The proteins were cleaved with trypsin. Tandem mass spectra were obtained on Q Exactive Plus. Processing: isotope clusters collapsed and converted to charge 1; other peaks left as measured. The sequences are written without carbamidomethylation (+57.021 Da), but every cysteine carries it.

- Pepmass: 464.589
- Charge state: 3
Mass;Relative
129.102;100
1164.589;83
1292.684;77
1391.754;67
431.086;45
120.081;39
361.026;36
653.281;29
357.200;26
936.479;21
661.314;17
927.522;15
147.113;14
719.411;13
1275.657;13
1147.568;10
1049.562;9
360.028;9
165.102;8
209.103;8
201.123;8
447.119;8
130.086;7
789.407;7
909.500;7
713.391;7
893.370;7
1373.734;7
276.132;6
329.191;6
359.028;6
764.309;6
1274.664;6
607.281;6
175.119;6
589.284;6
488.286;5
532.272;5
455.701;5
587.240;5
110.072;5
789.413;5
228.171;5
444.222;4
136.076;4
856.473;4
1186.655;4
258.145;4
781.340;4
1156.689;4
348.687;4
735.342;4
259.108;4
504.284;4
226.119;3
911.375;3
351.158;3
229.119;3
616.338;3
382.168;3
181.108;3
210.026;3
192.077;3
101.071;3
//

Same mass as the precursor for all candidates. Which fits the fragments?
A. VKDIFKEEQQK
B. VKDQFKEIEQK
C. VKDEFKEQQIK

A, sequence VKDIFKEEQQK. Matches among the b and y ions: 9 for A, 5 for B and 5 for C.

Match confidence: confident
Assignments:
147.113,y1
532.272,y4
661.314,y5
789.407,y6
936.479,y7
1049.562,y8
1164.589,y9
1292.684,y10
228.171,b2
129.102,y1-H2O
130.086,y1-NH3
258.145,y2-NH3
1147.568,y9-NH3
1274.664,y10-H2O
1275.657,y10-NH3
1391.754,p
504.284,KDIF internal
101.071,Imm-Q
120.081,Imm-F